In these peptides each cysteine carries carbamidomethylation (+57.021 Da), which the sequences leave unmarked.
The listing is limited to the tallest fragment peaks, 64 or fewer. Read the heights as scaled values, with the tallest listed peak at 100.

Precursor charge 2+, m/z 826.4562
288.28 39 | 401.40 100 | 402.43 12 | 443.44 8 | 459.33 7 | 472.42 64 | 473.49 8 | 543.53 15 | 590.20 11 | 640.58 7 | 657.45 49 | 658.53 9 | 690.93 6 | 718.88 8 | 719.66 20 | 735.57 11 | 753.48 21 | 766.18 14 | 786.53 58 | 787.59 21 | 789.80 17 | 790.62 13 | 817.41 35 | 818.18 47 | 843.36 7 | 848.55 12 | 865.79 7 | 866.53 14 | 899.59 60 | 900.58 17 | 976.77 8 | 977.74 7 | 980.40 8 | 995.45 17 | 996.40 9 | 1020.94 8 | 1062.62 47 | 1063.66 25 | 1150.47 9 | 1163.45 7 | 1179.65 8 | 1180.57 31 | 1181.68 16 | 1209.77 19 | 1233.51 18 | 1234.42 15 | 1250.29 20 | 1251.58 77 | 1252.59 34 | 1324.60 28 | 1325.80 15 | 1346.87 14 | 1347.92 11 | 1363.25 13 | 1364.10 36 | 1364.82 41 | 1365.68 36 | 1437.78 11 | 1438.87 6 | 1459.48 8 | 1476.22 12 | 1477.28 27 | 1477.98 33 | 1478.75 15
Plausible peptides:
1) TLIDFYLENAAIIR: very high
Modifications: none | Formula: C77H122N18O22 | Calculated monoisotopic mass: 1650.8981 Da | Precursor mass error: -0.2 ppm | Share of listed intensity explained: 70% | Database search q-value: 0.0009 | Protein: LL-diaminopimelate aminotransferase (dapL, B1XKF6) | Residues: 316-329 | Observed mass: 1650.898 Da | Order not fixed by the main ion series: T1-L2, I3-D4
Interpreted peaks:
ion	m/z
y2	288.28
y3	401.40
y3 M+1	402.43
b4	443.44
y4	472.42
y4 M+1	473.49
y5	543.53
y6-NH3	640.58
y6	657.45
y6 M+1	658.53
y12++	719.66
b6-H2O	735.57
b6	753.48
y7	786.53
y7 M+1	787.59
prec-H2O++	817.41
b7-H2O	848.55
b7	866.53
y8	899.59
y8 M+1	900.58
b8	995.45
b8 M+1	996.40
y9	1062.62
y9 M+1	1063.66
b10	1180.57
b10 M+1	1181.68
y10	1209.77
b11	1251.58
b11 M+1	1252.59
b12	1364.82
b12 M+1	1365.68
y12	1437.78
y12 M+1	1438.87
b13	1477.98

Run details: Organisms in this study: Synechococcus sp. and Picosynechococcus sp. PCC 7002. APEX2 proximity labelling was used to map the thylakoid lumen proteome of the cyanobacterium Synechococcus sp. PCC 7002. Biotinylated proteins from cells expressing lumen-targeted PsbU-APEX2 were compared with those from cells expressing cytoplasmic GFP-APEX2 (two independent samples each) by label-free proteomics. The proteins underwent trypsin digestion. What were the spectra measured on? Q Exactive HF-X. Fragment m/z values are accurate only to about 0.5.